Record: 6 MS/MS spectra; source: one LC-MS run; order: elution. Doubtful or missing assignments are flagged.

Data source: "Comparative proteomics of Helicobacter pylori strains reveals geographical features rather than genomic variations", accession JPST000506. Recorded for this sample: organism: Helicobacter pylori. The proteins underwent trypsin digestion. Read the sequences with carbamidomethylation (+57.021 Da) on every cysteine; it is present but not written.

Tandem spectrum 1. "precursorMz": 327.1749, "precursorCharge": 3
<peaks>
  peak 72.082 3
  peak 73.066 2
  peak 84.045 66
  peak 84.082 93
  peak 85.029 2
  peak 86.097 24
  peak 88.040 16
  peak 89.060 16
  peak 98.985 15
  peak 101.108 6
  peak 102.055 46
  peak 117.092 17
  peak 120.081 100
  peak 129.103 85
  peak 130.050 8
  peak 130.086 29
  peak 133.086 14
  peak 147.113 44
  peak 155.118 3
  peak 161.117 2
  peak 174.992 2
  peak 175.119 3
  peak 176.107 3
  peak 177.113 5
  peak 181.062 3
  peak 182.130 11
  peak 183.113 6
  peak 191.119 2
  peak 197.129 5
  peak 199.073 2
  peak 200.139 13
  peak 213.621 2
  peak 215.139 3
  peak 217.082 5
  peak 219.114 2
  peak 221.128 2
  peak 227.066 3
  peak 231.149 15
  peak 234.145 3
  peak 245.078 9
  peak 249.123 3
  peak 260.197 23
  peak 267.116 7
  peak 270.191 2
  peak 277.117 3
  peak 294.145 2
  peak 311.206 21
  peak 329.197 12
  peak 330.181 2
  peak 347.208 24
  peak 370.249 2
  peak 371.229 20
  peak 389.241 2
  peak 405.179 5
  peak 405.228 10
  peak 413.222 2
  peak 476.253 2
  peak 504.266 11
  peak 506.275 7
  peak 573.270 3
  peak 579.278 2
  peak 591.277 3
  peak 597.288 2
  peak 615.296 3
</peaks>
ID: KAFEDELK - 0.99
Source protein: Elongation factor Ts (tsf, P55975)
Protein positions: 257-264
Taxon: Helicobacter pylori
Stretches of unproven order: K1-A2
Fragment ions: 120.081 F immonium, 84.082 K-NH3 immonium, 129.103 y1-H2O, 84.045 E-H2O immonium, 102.055 E immonium, 147.113 y1, 130.086 y1-NH3, 86.097 L/I immonium, 347.208 b3, 260.197 y2, 371.229 y3-H2O, 88.040 D immonium, 200.139 b2, 329.197 b3-H2O, 182.130 b2-H2O, 504.266 y4, 183.113 b2-NH3, 101.108 a1, 615.296 y5-H2O, 573.270 b5-H2O, 591.277 b5, 330.181 b3-NH3, 389.241 y3, 476.253 b4

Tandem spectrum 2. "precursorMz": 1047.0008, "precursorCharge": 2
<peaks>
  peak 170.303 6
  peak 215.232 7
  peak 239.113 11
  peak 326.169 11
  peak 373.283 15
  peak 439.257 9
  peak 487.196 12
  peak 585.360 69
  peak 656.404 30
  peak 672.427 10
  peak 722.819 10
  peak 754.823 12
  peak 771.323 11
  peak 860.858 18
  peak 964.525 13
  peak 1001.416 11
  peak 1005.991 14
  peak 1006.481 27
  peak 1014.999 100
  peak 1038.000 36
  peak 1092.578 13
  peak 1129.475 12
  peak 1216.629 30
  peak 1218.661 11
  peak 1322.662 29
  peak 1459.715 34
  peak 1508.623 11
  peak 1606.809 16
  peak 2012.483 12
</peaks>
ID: TM[Oxidation]HTFHTEGAGGGHAPDIIK - 0.80; TMHTYHTEGAGGGHAPDIIK - 0.05
Another sequence also explains some of the peaks.
Fragment ions under the best match: 1014.999 prec-CH4SO²⁺, 585.360 y5, 1038.000 prec-H2O²⁺, 1459.715 y15, 656.404 y6, 1322.662 y14, 860.858 b17²⁺, 1606.809 y16, 373.283 y3, 1092.578 y12, 964.525 y10, 754.823 b15²⁺, 487.196 b4, 1129.475 b10, 326.169 PDI internal, 239.113 HT internal, 1508.623 b15, 1001.416 b8, 771.323 b6, 439.257 PDII internal

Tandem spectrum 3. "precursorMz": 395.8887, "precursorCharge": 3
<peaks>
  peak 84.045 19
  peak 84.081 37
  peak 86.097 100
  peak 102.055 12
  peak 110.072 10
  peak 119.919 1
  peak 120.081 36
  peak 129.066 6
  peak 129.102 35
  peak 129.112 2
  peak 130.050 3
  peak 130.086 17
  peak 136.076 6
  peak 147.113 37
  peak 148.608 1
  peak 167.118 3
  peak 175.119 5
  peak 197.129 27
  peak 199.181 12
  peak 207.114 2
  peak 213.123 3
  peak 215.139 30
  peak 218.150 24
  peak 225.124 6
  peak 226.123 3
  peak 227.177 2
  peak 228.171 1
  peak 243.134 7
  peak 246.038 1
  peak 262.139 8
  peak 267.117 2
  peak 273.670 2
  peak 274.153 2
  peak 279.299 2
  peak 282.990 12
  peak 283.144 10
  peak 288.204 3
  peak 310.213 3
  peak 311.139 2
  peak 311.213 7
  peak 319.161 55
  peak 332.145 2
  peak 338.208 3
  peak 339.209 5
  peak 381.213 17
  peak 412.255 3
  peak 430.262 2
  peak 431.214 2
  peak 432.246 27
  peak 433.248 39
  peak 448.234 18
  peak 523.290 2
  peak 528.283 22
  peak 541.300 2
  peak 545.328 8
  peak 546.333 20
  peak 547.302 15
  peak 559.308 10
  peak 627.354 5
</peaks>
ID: KVTTEVFYAK - 0.99
Source protein: 6-phosphogluconolactonase (pgl, O25730)
Protein positions: 217-226
Taxon: Helicobacter pylori
Stretches of unproven order: K1-V2
Fragment ions: 84.081 K-NH3 immonium, 147.113 y1, 120.081 F immonium, 129.102 y1-H2O, 218.150 y2, 528.283 y4, 84.045 E-H2O immonium, 130.086 y1-NH3, 381.213 y3, 102.055 E immonium, 559.308 b5, 136.076 Y immonium, 627.354 y5, 412.255 b4-H2O, 332.145 TTE internal, 541.300 b5-H2O, 430.262 b4, 431.214 VTTE internal, 228.171 b2

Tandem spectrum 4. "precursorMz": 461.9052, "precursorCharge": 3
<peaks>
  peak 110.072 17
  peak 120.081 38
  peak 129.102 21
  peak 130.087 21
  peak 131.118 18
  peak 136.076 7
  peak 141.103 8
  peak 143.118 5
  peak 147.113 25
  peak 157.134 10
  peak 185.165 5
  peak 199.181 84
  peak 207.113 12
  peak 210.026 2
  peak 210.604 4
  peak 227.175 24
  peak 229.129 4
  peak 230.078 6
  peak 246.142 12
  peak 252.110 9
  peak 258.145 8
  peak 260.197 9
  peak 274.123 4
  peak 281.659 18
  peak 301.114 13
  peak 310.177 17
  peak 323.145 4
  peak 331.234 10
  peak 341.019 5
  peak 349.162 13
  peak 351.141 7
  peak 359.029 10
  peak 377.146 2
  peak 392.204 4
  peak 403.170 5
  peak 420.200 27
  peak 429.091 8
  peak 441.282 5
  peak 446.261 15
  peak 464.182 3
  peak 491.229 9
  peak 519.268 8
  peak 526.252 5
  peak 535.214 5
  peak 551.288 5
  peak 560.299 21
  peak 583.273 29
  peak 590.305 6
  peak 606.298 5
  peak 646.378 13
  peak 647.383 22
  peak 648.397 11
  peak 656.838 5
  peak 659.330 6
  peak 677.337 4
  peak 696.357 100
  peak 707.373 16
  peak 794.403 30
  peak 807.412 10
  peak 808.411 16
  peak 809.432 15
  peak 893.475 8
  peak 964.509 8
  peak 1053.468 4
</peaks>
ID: APNHAVSFNDAIK - 0.99
Source protein: GlutamylGlutaminyl-tRNA synthetase (gltX2, O25360)
Protein positions: 138-150
Taxon: Helicobacter pylori
Stretches of unproven order: P2-N3
Fragment ions: 120.081 F immonium, 794.403 y7, 420.200 b4, 147.113 y1, 130.087 y1-NH3, 129.102 y1-H2O, 560.299 y5, 110.072 H immonium, 707.373 y6, 446.261 y4, 301.114 NDA internal, 349.162 PNH internal, 331.234 y3, 260.197 y2, 258.145 AVS internal, 141.103 a2, 893.475 y8, 964.509 y9, 519.268 PNHAV internal, 590.305 b6, 659.330 b7-H2O, 403.170 b4-NH3, 656.838 y12²⁺, 606.298 PNHAVS internal, 551.288 y10²⁺, 677.337 b7, 323.145 NHA internal, 392.204 a4, 210.604 b4²⁺, 1053.468 b10, 377.146 FND internal

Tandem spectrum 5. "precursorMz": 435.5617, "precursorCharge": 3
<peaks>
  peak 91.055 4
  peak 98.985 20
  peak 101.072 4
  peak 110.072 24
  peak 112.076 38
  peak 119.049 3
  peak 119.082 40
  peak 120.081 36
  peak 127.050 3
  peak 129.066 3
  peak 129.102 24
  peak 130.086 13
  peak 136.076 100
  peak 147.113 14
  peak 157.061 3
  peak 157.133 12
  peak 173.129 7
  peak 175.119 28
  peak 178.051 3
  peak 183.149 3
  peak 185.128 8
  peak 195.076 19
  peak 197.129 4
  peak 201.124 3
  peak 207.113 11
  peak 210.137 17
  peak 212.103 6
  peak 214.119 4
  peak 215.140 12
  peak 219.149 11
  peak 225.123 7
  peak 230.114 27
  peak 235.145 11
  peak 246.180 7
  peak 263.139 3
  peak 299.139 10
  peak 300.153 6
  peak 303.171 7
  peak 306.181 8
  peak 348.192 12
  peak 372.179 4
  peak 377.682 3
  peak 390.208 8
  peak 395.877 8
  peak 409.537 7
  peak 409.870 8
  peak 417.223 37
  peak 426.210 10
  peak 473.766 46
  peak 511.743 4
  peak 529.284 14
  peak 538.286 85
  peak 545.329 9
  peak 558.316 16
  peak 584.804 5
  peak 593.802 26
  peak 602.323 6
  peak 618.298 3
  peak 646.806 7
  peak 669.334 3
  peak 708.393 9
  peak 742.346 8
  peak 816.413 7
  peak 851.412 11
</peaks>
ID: TQELGSNPFRR - 0.99
Stretches of unproven order: T1-Q2, G5-R10
Fragment ions: 538.286 y9²⁺, 473.766 y8²⁺, 417.223 y7²⁺, 120.081 F immonium, 175.119 y1, 230.114 b2, 593.802 y10-NH3²⁺, 558.316 y4-NH3, 529.284 y9-H2O²⁺, 816.413 y7-NH3, 212.103 b2-H2O, 300.153 ELG internal, 101.072 Q immonium

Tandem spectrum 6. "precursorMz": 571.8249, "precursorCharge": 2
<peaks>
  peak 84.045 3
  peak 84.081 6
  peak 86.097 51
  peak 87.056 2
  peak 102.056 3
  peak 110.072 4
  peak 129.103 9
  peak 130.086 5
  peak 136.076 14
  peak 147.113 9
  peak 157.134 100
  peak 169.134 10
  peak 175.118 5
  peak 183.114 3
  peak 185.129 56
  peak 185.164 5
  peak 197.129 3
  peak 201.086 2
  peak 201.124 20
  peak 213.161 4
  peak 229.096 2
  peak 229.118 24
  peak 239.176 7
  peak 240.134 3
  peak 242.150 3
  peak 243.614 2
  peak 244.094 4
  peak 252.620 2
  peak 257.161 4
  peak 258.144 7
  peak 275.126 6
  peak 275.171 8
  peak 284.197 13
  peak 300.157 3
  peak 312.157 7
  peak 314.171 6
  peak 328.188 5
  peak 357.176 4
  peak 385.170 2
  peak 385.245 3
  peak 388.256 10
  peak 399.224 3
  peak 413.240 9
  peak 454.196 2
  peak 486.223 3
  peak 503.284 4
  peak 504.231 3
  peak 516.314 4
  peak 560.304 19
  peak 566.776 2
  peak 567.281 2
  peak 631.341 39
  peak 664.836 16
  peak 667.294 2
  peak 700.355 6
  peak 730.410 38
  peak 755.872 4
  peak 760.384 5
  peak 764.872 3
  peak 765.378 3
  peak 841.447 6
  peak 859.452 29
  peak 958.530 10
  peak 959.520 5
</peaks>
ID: ALVEVAGDLQK - 0.99
Source protein: Elongation factor Ts (tsf, P55975)
Protein positions: 26-36
Taxon: Helicobacter pylori
Stretches of unproven order: A1-L2
Fragment ions: 157.134 a2, 185.129 b2, 86.097 L/I immonium, 631.341 y6, 730.410 y7, 859.452 y8, 229.118 VE internal, 201.124 VE-CO internal, 560.304 y5, 284.197 b3, 958.530 y9, 388.256 y3, 413.240 b4, 129.103 y1-H2O, 147.113 y1, 275.171 y2, 258.144 y2-NH3, 841.447 y8-H2O, 84.081 K-NH3 immonium, 130.086 y1-NH3, 185.164 LV-CO internal, 328.188 VEV internal, 213.161 LV internal, 357.176 DLQ internal, 257.161 y2-H2O, 503.284 y4, 244.094 AGD internal, 242.150 LQ internal, 300.157 EVA internal, 84.045 E-H2O immonium, 385.245 a4, 102.056 E immonium, 399.224 VEVA internal